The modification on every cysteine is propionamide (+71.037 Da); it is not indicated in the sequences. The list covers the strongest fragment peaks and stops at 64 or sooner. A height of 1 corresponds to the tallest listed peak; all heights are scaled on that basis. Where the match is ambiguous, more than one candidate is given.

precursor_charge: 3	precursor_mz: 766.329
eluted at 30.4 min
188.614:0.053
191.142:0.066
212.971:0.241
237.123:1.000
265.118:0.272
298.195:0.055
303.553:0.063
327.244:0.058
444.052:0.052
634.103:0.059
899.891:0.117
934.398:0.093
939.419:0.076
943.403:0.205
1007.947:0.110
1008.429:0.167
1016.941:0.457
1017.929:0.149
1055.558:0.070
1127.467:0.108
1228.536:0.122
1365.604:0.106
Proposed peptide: TYFSCTSAHTSTGDGTAM(diox)VTR
Chance of being right: 0.35
Other possibilities: something unlisted, 0.65
Observed mass: 2295.965 Da
Fragment assignments:
939.42 y9+
1228.54 y12+ +TST
1365.60 y13+ +H
899.89 y17++
943.40 y18++ +S
1016.94 y19++ +F
265.12 b2+ +TY
934.40 y18-H2O++
1008.43 y19-NH3++
237.12 a2+

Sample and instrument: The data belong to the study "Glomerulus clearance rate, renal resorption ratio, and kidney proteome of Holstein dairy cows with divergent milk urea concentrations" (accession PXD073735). Sampled organism(s): Bos taurus. Recorded for this sample: strain: German Holstein; material: kidney cortex and medulla; medium: total mixed ration, 15% crude protein. Digestion was done with trypsin. Instrument = Q Exactive HF.